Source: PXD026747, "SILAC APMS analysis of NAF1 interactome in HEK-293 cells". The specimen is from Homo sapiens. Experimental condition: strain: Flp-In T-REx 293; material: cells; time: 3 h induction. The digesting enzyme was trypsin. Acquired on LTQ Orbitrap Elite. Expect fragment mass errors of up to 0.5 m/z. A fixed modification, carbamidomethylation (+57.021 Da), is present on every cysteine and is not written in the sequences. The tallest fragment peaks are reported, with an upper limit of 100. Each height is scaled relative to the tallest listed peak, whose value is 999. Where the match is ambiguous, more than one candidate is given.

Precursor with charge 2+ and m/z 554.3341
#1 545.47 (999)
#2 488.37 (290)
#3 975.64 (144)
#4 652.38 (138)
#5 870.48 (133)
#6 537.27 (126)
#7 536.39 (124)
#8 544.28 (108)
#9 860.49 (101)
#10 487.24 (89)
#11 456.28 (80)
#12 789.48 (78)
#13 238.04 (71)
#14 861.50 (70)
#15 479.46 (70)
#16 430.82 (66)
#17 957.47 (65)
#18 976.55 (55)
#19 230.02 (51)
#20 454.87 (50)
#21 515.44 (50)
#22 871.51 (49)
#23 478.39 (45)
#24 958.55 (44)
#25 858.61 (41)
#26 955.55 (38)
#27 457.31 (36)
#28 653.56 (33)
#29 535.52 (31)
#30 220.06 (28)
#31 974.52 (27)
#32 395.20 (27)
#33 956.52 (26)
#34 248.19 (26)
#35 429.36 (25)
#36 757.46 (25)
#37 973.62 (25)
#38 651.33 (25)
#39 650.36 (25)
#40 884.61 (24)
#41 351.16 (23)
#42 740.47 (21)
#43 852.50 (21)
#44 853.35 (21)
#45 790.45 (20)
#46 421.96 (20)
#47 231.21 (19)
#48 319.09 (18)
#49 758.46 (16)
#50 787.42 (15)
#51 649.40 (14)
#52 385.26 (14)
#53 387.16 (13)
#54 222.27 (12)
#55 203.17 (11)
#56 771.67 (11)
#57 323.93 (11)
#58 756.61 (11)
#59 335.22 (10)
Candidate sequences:
1. K(+4)DAHSTLLSK(+4), 99%
Mods: a SILAC label on K1 and a SILAC label on K10
Chemical formula: C47H74[2H]8N14O16
Protein match: Protein NipSnap homolog 1 (NIPSNAP1, Q9BPW8)
Organism: Homo sapiens
Residues the ladder does not order: S5-L7, S9-K10
Annotated peaks: 238.04 is y2, 248.19 is b2, 351.16 is y3, 395.20 is y7(2+), 430.82 is y8(2+), 456.28 is b4, 488.37 is y9(2+), 545.47 is parent-18(2+), 652.38 is y6, 653.56 is y6 isotope, 757.46 is b7, 758.46 is b7 isotope, 789.48 is y7, 790.45 is y7 isotope, 852.50 is b8-18, 860.49 is y8, 861.50 is y8 isotope, 870.48 is b8, 871.51 is b8 isotope, 975.64 is y9, 976.55 is y9 isotope